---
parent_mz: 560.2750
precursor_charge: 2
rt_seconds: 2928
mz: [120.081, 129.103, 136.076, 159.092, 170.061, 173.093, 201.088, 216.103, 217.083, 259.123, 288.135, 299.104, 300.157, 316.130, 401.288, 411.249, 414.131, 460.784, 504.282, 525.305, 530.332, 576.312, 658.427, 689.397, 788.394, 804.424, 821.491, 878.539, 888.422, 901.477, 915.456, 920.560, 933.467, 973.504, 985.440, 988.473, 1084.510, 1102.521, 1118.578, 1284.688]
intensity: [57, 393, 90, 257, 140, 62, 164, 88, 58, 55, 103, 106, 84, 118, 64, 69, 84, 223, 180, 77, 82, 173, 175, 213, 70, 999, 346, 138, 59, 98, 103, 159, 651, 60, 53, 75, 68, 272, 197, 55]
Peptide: WEDLSRSQV (firm)
Mods: none | Precursor mass error: -0.2 ppm | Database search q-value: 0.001 | Source protein: Translation initiation factor eIF2B subunit gamma (EIF2B3, Q9NR50) | Taxon: Homo sapiens | Observed mass: 1118.535 Da | Order not shown by the fragments: S5-V9
Assigned peaks: 804.424 y7+, 933.467 y8+, 159.092 W immonium, 689.397 y6+, 576.312 y5+, 316.130 b2+, 288.135 a2+, 915.456 y8-H2O+, 985.440 b8-NH3+

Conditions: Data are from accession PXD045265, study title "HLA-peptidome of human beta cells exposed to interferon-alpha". Species sampled: Homo sapiens. Conditions of this sample: strain: ECN90 beta-cell line; material: pancreatic beta cells; treatment: interferon-alpha; fraction: odd HPLC fractions pool. Digestion: none; peptides measured without protease treatment. The mass spectrometer used for acquisition was Q Exactive HF.